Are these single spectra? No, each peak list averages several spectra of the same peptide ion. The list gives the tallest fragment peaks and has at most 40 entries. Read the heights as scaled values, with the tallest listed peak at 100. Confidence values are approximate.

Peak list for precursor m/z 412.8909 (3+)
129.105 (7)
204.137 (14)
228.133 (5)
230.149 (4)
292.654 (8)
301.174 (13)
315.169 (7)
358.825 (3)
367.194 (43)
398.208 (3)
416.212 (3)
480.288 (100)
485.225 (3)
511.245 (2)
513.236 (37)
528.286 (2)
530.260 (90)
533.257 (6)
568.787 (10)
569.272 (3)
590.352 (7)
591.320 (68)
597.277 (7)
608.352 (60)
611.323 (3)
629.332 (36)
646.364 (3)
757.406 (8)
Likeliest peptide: TKADNVQLYGK (prob. 99%)
Elemental formula: C54H89N15O18
Calculated monoisotopic mass: 1235.6510 Da
Explained intensity: 88%
Order taken from the database: T1-K2, A3-D4, G10-K11
Assigned peaks:
y4 480.29
b5 530.26
y5-NH3 591.32
y5 608.35
y3 367.19
b5-NH3 513.24
b6 629.33
y2 204.14
b7 757.41
b6++ 315.17
y1-H2O 129.11
int VQ 228.13
b2 230.15
b4-H2O 398.21
b4 416.21
b6-H2O 611.32

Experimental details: The sample originates from Zea mays. Ions fragmented via CID.